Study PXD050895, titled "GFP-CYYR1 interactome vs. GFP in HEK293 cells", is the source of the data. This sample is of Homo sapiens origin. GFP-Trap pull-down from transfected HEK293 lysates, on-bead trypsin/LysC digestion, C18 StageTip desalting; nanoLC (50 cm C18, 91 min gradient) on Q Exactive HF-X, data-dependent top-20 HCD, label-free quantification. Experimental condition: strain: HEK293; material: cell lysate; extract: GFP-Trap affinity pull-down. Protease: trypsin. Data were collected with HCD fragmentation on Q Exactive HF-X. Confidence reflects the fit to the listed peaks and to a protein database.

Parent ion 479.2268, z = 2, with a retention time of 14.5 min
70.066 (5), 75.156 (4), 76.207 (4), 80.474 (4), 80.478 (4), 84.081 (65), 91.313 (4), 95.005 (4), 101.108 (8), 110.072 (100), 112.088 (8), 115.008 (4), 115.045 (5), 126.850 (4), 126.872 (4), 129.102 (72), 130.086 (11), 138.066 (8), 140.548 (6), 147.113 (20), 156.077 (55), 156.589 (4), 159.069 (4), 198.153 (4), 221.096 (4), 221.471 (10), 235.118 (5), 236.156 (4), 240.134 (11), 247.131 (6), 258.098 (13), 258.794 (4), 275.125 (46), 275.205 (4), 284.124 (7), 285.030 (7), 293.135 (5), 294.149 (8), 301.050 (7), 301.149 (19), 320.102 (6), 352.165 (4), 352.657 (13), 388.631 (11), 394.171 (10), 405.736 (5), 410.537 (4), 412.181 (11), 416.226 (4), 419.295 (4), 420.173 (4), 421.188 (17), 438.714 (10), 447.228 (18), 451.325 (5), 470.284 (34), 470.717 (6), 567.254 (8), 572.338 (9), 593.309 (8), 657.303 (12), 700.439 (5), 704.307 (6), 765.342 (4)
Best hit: KGDPHEM(ox)K (90%)
Calculated mass: 956.4386 Da
Bond coverage: 3 of 7
Taxon: Homo sapiens
Residues the ladder does not order: K1-D3, P4-E6
Fragment assignments:
70.066 5 imm(P)
75.156 4 unassigned
76.207 4 unassigned
80.474 4 unassigned
80.478 4 unassigned
84.081 65 imm(K-NH3)
91.313 4 unassigned
95.005 4 unassigned
101.108 8 a(1)
110.072 100 imm(H)
112.088 8 unassigned
115.008 4 unassigned
115.045 5 unassigned
126.850 4 unassigned
126.872 4 unassigned
129.102 72 y(1)-H2O
130.086 11 y(1)-NH3
138.066 8 unassigned
140.548 6 unassigned
147.113 20 y(1)
156.077 55 unassigned
156.589 4 unassigned
159.069 4 unassigned
198.153 4 unassigned
221.096 4 unassigned
221.471 10 unassigned
235.118 5 unassigned
236.156 4 unassigned
240.134 11 unassigned
247.131 6 unassigned
258.098 13 unassigned
258.794 4 unassigned
275.125 46 unassigned
275.205 4 unassigned
284.124 7 b(3)-NH3
285.030 7 unassigned
293.135 5 unassigned
294.149 8 y(2)
301.050 7 unassigned
301.149 19 b(3)
320.102 6 unassigned
352.165 4 unassigned
352.657 13 unassigned
388.631 11 unassigned
394.171 10 unassigned
405.736 5 unassigned
410.537 4 unassigned
412.181 11 unassigned
416.226 4 unassigned
419.295 4 unassigned
420.173 4 unassigned
421.188 17 unassigned
438.714 10 unassigned
447.228 18 parent-CH4SO++
451.325 5 unassigned
470.284 34 unassigned
470.717 6 parent-NH3++
567.254 8 unassigned
572.338 9 unassigned
593.309 8 y(5)-CH4SO
657.303 12 y(5)
700.439 5 unassigned
704.307 6 unassigned
765.342 4 unassigned